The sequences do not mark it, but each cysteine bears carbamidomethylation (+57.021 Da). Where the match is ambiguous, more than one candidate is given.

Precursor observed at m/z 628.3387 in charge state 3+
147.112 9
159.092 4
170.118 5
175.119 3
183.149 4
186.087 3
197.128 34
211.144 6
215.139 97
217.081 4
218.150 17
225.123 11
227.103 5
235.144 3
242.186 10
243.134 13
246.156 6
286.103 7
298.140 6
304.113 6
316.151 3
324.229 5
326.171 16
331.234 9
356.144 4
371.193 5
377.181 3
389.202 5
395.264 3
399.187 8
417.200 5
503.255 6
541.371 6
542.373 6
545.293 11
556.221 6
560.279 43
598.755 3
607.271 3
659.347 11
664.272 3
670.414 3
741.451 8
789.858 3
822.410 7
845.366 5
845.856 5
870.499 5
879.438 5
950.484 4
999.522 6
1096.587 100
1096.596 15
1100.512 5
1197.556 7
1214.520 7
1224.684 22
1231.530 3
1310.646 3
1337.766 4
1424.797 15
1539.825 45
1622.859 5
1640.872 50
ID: EITN(deam)SLKPEEAEPLLAK
Confidence: almost certain
Modifications: deamidation on N4
Chemical formula: C83H139N19O30
Mass error: +0.4 ppm
Explained intensity: 68%
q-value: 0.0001
Protein: Nuclear anchorage protein 1 (anc-1, Q9N4M4)
Observed mass: 1881.994 Da
Order not fixed by the main ion series: E1-I2, P8-E9, P13-L14
Fragment ions:
147.112 y1
183.149 int PL-28
211.144 int PL
215.139 a2
217.081 int TN(deam)
218.150 y2
225.123 b2-18
227.103 int PE
242.186 int LK
243.134 b2
286.103 int TN(deam)S-18
298.140 int AEP
304.113 int TN(deam)S
316.151 int N(deam)SL
324.229 int PLL
326.171 b3-18
331.234 y3
356.144 int PEE
395.264 int PLLA
417.200 int ITN(deam)S
541.371 y5
556.221 int PEEAE
670.414 y6
741.451 y7
870.499 y8
1096.587 y10
1224.684 y11
1337.766 y12
1424.797 y13
1539.825 y14
1622.859 y15-18
1640.872 y15

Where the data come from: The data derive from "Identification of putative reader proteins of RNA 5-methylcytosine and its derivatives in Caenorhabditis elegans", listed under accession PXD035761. The specimen is from Caenorhabditis elegans. Experimental condition: material: whole worm lysate, RNA bait pulldown; time: gravid adult; medium: NGM plates with E. coli HB101. Proteins were cut into peptides with trypsin. Data were collected on Q Exactive. Processing: isotope clusters collapsed and converted to charge 1; other peaks left as measured.